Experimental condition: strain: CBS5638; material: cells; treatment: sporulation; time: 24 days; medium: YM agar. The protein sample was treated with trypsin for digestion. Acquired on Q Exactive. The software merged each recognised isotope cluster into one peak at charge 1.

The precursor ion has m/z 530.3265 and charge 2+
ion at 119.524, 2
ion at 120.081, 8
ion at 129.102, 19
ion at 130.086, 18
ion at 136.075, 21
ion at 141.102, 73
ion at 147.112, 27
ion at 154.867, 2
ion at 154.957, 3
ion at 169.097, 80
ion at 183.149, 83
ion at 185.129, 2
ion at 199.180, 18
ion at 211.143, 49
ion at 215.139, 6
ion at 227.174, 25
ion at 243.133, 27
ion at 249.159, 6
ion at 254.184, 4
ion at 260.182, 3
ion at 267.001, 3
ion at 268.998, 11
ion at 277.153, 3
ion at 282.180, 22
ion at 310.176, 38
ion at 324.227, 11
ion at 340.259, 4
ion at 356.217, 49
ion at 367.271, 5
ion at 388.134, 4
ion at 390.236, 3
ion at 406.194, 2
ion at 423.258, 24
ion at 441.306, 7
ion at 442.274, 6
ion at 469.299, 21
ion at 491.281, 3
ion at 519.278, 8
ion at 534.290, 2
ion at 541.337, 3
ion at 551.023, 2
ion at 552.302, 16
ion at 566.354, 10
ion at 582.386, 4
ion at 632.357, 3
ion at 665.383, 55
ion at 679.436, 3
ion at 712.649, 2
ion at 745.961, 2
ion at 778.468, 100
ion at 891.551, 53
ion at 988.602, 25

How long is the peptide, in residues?
The peptide is 9 residues long.

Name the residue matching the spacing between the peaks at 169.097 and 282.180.
A residue mass of 113.084, that of leucine or isoleucine (L/I), matches the observed gap of 113.083.

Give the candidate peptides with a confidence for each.
APLILEIYK (confidence 0.99)

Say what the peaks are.
129.102 (y1-H2O), 130.086 (y1-NH3), 136.075 (imm. Y), 141.102 (a2), 147.112 (y1), 169.097 (b2), 183.149 (internal PL-CO), 199.180 (internal LI-CO), 211.143 (internal PL), 215.139 (internal LE-CO), 227.174 (internal LI), 243.133 (internal LE), 249.159 (internal IY-CO), 254.184 (a3), 277.153 (internal IY), 282.180 (b3), 310.176 (y2), 324.227 (internal PLI), 340.259 (internal LIL), 356.217 (internal ILE), 406.194 (internal EIY), 423.258 (y3), 469.299 (internal LILE), 519.278 (internal LEIY), 534.290 (y4-H2O), 552.302 (y4), 566.354 (internal PLILE), 665.383 (y5), 679.436 (internal PLILEI), 778.468 (y6), 891.551 (y7), 988.602 (y8)

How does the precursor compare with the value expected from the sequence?
The error is +0.8 ppm relative to the theoretical m/z of 530.3261.